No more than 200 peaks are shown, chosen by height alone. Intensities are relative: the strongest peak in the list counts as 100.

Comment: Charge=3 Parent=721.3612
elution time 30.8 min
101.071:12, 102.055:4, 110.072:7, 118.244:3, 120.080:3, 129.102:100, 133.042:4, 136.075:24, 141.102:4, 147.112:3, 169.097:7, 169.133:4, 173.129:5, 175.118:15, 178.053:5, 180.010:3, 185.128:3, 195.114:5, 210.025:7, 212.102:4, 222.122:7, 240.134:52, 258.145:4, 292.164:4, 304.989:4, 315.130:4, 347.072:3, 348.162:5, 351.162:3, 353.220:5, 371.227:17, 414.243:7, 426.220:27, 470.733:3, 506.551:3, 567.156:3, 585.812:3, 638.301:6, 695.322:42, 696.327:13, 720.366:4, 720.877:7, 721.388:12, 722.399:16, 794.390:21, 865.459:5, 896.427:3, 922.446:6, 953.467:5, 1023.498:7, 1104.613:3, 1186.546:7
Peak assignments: 175.118 (y1 +R) | 426.220 (y3 +HN) | 638.301 (y5 +PD) | 695.322 (y6 +G) | 348.162 (y6 2+) | 794.390 (y7 +V) | 922.446 (y8 +Q) | 1023.498 (y9 +T) | 1186.546 (y10 +Y) | 896.427 (y15 2+) | 258.145 (b2 +EK) | 371.227 (b3 +I) | 240.134 (b2-H2O) | 353.220 (b3-H2O) | 102.055 (a1) | 292.164 (int YK) | 315.130 (int QGE) | 101.071 (imm Q) | 110.072 (imm H) | 136.075 (imm Y) | 696.327 (y6 isotope)
Suggested sequence: EKIQGEYKYTQVGPDHNR - 99%
Theoretical neutral mass: 2161.0552 Da; Intensity explained: 53%; Order taken from the database: E1-K2, Q4-K8, P14-D15, H16-N17

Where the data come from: Species: Homo sapiens. The sample: material: colon tissue; method: LC-MS/MS, Q Exactive HF. Cleavage enzyme: trypsin. Method used for fragmentation: HCD.